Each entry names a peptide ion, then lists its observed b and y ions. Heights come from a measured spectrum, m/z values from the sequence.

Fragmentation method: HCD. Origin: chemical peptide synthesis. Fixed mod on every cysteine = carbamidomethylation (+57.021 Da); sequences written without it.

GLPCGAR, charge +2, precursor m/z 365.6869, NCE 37
171.113 7 b2
175.119 37 y1
246.156 3 y2
280.634 16 y5(2+)
303.178 31 y3
463.208 100 y4
560.261 49 y5

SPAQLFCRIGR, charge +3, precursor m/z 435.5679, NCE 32
175.119 4 y1
185.092 9 b2
232.140 2 y2
256.129 2 b3
331.182 2 y5(2+)
345.224 3 y3
404.716 9 y6(2+)
461.258 21 y7(2+)
525.287 40 y8(2+)
560.806 100 y9(2+)
565.792 2 b10(2+)
609.332 12 y10(2+)
644.340 4 b6

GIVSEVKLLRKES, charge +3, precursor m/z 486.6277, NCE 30
106.050 1 y1
171.113 14 b2
270.181 2 b3
363.187 1 y3
437.279 3 y7(2+)
486.814 9 y8(2+)
519.289 2 y4
551.335 7 y9(2+)
594.851 56 y10(2+)
632.373 4 y5
644.385 100 y11(2+)
745.457 6 y6
873.552 6 y7
972.620 1 y8

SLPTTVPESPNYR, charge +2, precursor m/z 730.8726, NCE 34
175.119 3 y1
201.123 3 b2
399.224 4 b4
431.706 5 y7(2+)
549.278 4 y4
636.310 15 y5
765.353 2 y6
862.405 100 y7
961.474 10 y8
1062.521 10 y9
1163.569 5 y10
1260.622 6 y11

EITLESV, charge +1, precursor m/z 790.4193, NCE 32
118.086 8 y1
205.118 18 y2
243.134 55 b2
334.161 10 y3
344.182 100 b3
447.245 3 y4
457.266 14 b4
548.293 4 y5
586.308 10 b5

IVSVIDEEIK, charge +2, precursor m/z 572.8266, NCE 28
147.113 2 y1
213.160 28 b2
260.197 3 y2
300.192 5 b3
389.239 2 y3
399.260 1 b4
518.282 4 y4
633.309 7 y5
746.393 20 y6
845.461 8 y7
932.494 100 y8
1031.562 9 y9

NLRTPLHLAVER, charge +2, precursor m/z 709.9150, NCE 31
175.119 100 y1
228.134 14 b2
304.162 4 y2
384.235 35 b3
416.743 34 b7(2+)
467.777 6 y8(2+)
473.285 29 b8(2+)
474.267 7 y4
485.283 15 b4
508.804 51 b9(2+)
518.301 8 y9(2+)
558.338 10 b10(2+)
587.351 10 y5
596.352 13 y10(2+)
622.859 22 b11(2+)
652.893 5 y11(2+)
695.420 15 b6
724.410 13 y6
832.479 11 b7
934.547 59 y8
945.563 11 b8
1016.600 8 b9
1035.595 48 y9
1115.668 6 b10
1244.711 39 b11

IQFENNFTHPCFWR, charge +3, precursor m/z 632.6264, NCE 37
175.119 10 y1
242.150 15 b2
361.198 4 y2
383.179 5 y5(2+)
451.708 7 y6(2+)
508.267 6 y3
575.766 1 y8(2+)
632.788 2 y9(2+)
668.297 9 y4
689.809 4 y10(2+)
754.330 4 y11(2+)
765.350 100 y5
902.409 29 y6
1003.457 26 y7
1150.525 10 y8
1264.568 5 y9
1378.611 4 y10

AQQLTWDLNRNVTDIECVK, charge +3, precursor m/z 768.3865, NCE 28
147.113 4 y1
200.103 50 b2
246.181 3 y2
328.162 35 b3
406.212 7 y3
441.246 10 b4
535.254 5 y4
542.293 5 b5
617.316 3 y10(2+)
648.339 12 y5
670.839 2 b11(2+)
674.338 8 y11(2+)
720.373 3 b12(2+)
730.880 15 y12(2+)
763.365 10 y6
788.393 27 y13(2+)
864.413 19 y7
881.433 49 y14(2+)
931.957 95 y15(2+)
963.482 3 y8
988.499 70 y16(2+)
1052.528 100 y17(2+)
1077.525 3 y9

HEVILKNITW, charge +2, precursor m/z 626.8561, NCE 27
205.097 28 y1
267.109 100 b2
306.145 82 y2
360.724 4 b6(2+)
366.177 39 b3
417.745 13 b7(2+)
419.229 4 y3
474.287 24 b8(2+)
479.261 38 b4
524.811 63 b9(2+)
533.272 4 y4
592.345 47 b5
661.367 19 y5
720.440 17 b6
774.451 24 y6
834.483 13 b7
887.535 27 y7
947.567 50 b8
986.603 59 y8
1048.615 12 b9
1115.646 25 y9

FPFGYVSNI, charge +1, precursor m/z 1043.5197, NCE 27
245.128 24 b2
246.145 5 y2
333.177 12 y3
392.197 14 b3
432.245 4 y4
449.218 20 b4
595.309 3 y5
612.282 63 b5
652.330 4 y6
711.350 100 b6
798.382 20 b7
799.398 3 y7
896.451 22 y8
912.425 17 b8

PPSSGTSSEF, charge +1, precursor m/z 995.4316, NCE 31
195.113 17 b2
282.145 38 b3
295.129 1 y2
369.177 35 b4
382.161 3 y3
426.198 18 b5
469.193 5 y4
527.246 34 b6
570.241 5 y5
614.278 23 b7
627.262 4 y6
701.310 19 b8
714.294 8 y7
801.326 9 y8
830.353 61 b9
898.379 100 y9

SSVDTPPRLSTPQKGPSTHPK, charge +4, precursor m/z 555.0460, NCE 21
175.071 26 b2
274.140 5 b3
389.167 5 b4
490.214 5 b5
571.296 2 b11(2+)
576.657 30 y16(3+)
610.339 30 y17(3+)
648.681 100 y18(3+)
681.704 100 y19(3+)
710.715 7 y20(3+)